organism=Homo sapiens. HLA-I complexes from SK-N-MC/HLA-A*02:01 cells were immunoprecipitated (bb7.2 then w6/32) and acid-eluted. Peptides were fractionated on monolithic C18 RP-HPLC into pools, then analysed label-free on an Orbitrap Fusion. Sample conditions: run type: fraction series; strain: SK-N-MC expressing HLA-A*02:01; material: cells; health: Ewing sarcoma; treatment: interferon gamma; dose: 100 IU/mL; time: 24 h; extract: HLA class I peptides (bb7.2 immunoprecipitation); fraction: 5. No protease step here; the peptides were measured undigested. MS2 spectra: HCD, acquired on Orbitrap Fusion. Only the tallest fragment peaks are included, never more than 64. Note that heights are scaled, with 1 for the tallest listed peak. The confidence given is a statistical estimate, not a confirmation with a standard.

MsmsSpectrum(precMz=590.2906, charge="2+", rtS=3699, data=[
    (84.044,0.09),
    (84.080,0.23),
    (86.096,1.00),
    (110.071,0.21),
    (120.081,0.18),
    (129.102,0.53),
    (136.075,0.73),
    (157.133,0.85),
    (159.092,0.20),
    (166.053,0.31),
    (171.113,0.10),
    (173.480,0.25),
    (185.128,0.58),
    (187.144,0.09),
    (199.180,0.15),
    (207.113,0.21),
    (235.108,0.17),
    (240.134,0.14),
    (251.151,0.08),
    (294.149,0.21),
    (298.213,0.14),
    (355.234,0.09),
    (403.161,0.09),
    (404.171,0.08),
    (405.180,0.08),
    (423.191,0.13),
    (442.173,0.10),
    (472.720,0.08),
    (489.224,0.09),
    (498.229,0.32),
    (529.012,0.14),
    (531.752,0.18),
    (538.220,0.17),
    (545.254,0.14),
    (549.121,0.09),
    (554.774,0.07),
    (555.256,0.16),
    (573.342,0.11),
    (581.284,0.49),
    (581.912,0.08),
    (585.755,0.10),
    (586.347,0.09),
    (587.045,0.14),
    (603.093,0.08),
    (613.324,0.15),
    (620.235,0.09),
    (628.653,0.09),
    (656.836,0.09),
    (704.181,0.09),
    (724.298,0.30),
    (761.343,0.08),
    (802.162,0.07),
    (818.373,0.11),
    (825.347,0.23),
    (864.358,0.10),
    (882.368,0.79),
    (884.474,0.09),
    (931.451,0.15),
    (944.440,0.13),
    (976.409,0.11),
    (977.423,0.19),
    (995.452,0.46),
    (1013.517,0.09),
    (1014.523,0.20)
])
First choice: ALLGTWDEKM(+15.99)
Assignment confidence: high
Mods: oxidation on M10 | Matched intensity: 59% | Bond coverage: 9 of 9 | Order not shown by the fragments: none
Assignments: 84.044 imm(E-H2O); 84.080 imm(K-NH3); 86.096 imm(L/I); 157.133 a2; 159.092 imm(W); 166.053 y1; 171.113 internal LG; 185.128 b2; 294.149 y2; 298.213 b3; 355.234 b4; 403.161 internal TWD; 404.171 y6-H2O^2; 405.180 y3-H2O; 423.191 y3; 489.224 y8-H2O^2; 498.229 y8^2; 538.220 y4; 554.774 y9^2; 581.284 parent-H2O^2; 724.298 y5; 761.343 y6-CH4SO; 818.373 y7-CH4SO; 825.347 y6; 864.358 y7-H2O; 882.368 y7; 931.451 y8-CH4SO; 995.452 y8; 1014.523 b9